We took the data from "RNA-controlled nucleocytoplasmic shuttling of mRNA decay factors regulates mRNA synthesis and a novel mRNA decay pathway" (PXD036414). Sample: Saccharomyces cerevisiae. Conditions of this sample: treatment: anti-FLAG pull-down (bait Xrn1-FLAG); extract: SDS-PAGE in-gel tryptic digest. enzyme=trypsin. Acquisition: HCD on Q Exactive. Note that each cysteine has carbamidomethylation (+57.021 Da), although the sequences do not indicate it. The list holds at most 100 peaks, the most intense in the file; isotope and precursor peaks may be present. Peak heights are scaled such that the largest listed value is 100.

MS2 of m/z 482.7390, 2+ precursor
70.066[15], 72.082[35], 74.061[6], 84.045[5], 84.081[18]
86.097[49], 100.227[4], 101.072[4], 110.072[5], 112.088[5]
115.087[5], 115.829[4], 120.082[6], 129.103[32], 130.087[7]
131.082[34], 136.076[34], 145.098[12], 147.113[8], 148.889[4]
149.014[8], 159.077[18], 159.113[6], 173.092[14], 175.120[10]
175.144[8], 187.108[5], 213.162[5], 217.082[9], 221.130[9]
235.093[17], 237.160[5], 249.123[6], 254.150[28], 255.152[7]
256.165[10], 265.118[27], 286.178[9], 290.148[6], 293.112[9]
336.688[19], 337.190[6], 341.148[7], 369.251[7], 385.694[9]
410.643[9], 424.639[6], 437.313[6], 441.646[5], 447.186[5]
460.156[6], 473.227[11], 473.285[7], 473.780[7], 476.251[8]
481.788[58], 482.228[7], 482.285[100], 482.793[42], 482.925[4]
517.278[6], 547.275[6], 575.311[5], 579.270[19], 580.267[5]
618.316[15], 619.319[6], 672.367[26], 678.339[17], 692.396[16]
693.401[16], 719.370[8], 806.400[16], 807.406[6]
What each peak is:
ion	m/z
imm(T)	74.061
imm(L/I)	86.097
imm(R-17)	112.088
a2	131.082
b2	159.077
y1	175.120
y2	290.148
y4	517.278
y5	618.316
y5 M+1	619.319
y6	719.370
y7	806.400
y7 M+1	807.406
Suggested sequence: SASTTNLDR
Estimated confidence: 0.95
Calculated mass: 963.4621 Da
Share of listed intensity explained: 18%
Backbone bonds with an ion: 6 of 8
Protein match: Ubiquitin ligase-binding protein BUL2 (BUL2, Q03758)